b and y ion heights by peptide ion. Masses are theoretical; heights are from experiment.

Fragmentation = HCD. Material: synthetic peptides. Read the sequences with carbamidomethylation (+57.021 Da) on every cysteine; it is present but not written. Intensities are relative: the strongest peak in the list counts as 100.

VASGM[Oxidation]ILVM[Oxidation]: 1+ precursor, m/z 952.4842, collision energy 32
166.053;47 [y1],
265.122;64 [y2],
378.206;22 [y3],
462.202;86 [b5],
491.290;16 [y4],
575.286;100 [b6],
688.370;63 [b7],
787.438;13 [b8]

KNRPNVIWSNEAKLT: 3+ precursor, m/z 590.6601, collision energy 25
120.066;14 [y1],
233.150;32 [y2],
355.209;25 [b6++],
361.245;11 [y3],
381.703;2 [y7++],
399.246;5 [b3],
411.751;100 [b7++],
432.282;14 [y4],
474.743;18 [y8++],
504.791;39 [b8++],
531.285;5 [y9++],
548.307;18 [b9++],
561.324;7 [y5],
605.328;9 [b10++],
669.849;27 [b11++],
675.367;11 [y6],
705.368;55 [b12++],
709.410;14 [b6],
762.399;30 [y7],
769.415;50 [b13++],
821.439;11 [y14++],
822.494;18 [b7],
825.957;11 [b14++],
948.479;34 [y8],
1008.574;2 [b8],
1061.563;2 [y9]

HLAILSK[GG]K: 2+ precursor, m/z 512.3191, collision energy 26
147.113;4 [y1],
251.150;72 [b2],
322.187;11 [b3],
389.251;4 [y2],
435.271;12 [b4],
476.283;12 [y3],
548.355;7 [b5],
589.367;17 [y4],
635.388;2 [b6],
702.451;17 [y5],
773.488;100 [y6],
877.525;5 [b7],
886.572;27 [y7]

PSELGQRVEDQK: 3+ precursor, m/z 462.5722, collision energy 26
147.113;5 [y1],
185.092;10 [b2],
275.171;31 [y2],
314.135;8 [b3],
384.704;2 [b7++],
390.198;1 [y3],
427.219;5 [b4],
434.238;2 [b8++],
480.249;9 [y8++],
498.759;5 [b9++],
536.791;14 [y9++],
556.273;80 [b10++],
601.312;31 [y10++],
618.309;2 [y5],
620.302;4 [b11++],
644.828;100 [y11++],
959.490;1 [y8]

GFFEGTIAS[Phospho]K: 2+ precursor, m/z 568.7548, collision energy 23
147.113;9 [y1],
205.097;55 [b2],
314.111;13 [y2],
352.166;43 [b3],
385.148;9 [y3],
466.710;100 [y8++],
481.208;27 [b4],
498.232;13 [y4],
538.230;3 [b5],
599.280;14 [y5],
639.277;6 [b6],
656.302;95 [y6],
752.361;3 [b7],
785.344;64 [y7],
823.398;4 [b8],
932.412;97 [y8]

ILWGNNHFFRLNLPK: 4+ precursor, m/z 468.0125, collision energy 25
227.175;13 [b2],
244.166;5 [y2],
444.277;1 [y7++],
467.258;2 [y11+++],
486.265;15 [y12+++],
517.811;3 [y8++],
548.292;100 [y13+++],
585.986;26 [y14+++],
643.362;2 [y10++],
728.894;41 [y12++],
756.897;2 [b12++],
821.934;7 [y13++]

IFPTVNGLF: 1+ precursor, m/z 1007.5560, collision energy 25
549.303;6 [y5],
558.329;9 [b5],
672.372;9 [b6],
729.393;19 [b7],
747.404;100 [y7],
842.477;17 [b8],
894.472;6 [y8]

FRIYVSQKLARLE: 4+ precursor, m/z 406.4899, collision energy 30
148.060;7 [y1],
152.592;2 [b2++],
261.145;4 [y2],
304.177;66 [b2],
365.235;17 [y6++],
417.261;64 [b3],
429.264;4 [y7++],
472.780;100 [y8++],
488.283;61 [y4],
492.628;9 [y12+++],
522.314;42 [y9++],
580.324;87 [b4],
601.367;90 [y5],
603.846;9 [y10++],
679.393;7 [b5],
729.462;70 [y6],
857.520;7 [y7],
944.552;8 [y8]

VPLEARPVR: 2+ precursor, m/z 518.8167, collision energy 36
175.119;35 [y1],
197.128;11 [b2],
299.693;26 [y5++],
364.214;3 [y6++],
371.240;13 [y3],
420.756;3 [y7++],
439.255;6 [b4],
469.283;100 [y8++],
598.378;7 [y5],
666.393;5 [b6],
727.421;4 [y6],
763.446;4 [b7],
840.505;7 [y7],
862.515;7 [b8],
937.558;6 [y8]

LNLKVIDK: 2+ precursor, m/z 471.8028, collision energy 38
147.113;94 [y1],
228.134;100 [b2],
262.140;73 [y2],
341.218;9 [b3],
358.239;5 [y6++],
375.224;62 [y3],
415.261;20 [y7++],
469.313;7 [b4],
474.292;60 [y4],
568.382;28 [b5],
602.387;57 [y5],
715.471;40 [y6],
829.514;21 [y7]

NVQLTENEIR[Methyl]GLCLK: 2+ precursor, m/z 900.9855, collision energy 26
147.113;6 [y1],
214.119;24 [b2],
260.197;16 [y2],
342.177;48 [b3],
420.228;24 [y3],
455.261;20 [b4],
556.309;13 [b5],
590.333;17 [y5],
634.833;14 [b11++],
673.858;9 [y11++],
691.375;10 [b12++],
730.401;25 [y12++],
760.450;14 [y6],
771.391;13 [b13++],
794.430;100 [y13++],
827.933;5 [b14++],
843.964;26 [y14++],
873.534;18 [y7],
928.437;5 [b8],
1002.576;5 [y8],
1116.619;28 [y9],
1211.638;14 [b10],
1245.662;30 [y10],
1346.710;55 [y11],
1381.743;27 [b12],
1459.794;36 [y12],
1541.774;11 [b13],
1654.858;4 [b14]